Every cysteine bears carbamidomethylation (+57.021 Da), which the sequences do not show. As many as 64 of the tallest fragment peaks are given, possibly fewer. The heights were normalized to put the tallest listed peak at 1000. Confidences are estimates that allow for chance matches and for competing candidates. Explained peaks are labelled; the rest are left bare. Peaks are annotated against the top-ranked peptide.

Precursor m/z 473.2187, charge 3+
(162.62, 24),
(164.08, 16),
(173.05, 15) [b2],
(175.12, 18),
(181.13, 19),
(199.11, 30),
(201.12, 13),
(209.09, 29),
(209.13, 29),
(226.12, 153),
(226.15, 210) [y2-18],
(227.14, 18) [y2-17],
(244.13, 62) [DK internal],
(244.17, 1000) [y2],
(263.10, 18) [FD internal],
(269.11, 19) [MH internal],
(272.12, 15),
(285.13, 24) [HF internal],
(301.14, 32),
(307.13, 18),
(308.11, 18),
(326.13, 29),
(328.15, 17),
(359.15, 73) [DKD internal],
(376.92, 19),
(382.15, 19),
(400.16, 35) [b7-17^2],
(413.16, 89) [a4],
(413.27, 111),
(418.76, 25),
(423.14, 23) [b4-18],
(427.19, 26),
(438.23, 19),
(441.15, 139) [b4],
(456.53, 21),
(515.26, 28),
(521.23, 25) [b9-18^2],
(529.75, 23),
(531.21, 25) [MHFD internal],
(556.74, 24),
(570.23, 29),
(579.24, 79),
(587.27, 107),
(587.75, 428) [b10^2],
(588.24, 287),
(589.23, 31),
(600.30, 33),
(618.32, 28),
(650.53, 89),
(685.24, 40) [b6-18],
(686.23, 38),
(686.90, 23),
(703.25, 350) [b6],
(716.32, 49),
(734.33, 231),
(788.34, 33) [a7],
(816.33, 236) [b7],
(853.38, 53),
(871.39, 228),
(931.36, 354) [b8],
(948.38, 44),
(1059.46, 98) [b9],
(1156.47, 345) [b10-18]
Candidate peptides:
* N[+0.9840]GMHFDIDKDPK: 0.99
Modifications: deamidation on N1
Molecular formula: C61H92N16O21S
Theoretical neutral mass: 1416.6344 Da
Matched intensity: 63%
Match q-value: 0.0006

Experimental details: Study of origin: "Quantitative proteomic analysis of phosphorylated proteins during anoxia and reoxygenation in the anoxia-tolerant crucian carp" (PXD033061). The sample comes from Carassius carassius. The study asks how protein phosphorylation in the brain and liver of the anoxia-tolerant crucian carp changes during anoxia and reoxygenation. Fish were kept 5 days in normoxia, 5 days in anoxia, or 5 days in anoxia followed by 1 day of reoxygenation, and phosphopeptides were quantified label-free. This deposit holds only brain runs. Conditions of this sample: material: brain; extract: phosphopeptides (TiO2 enrichment). The proteins were cleaved with trypsin. Run on Q Exactive.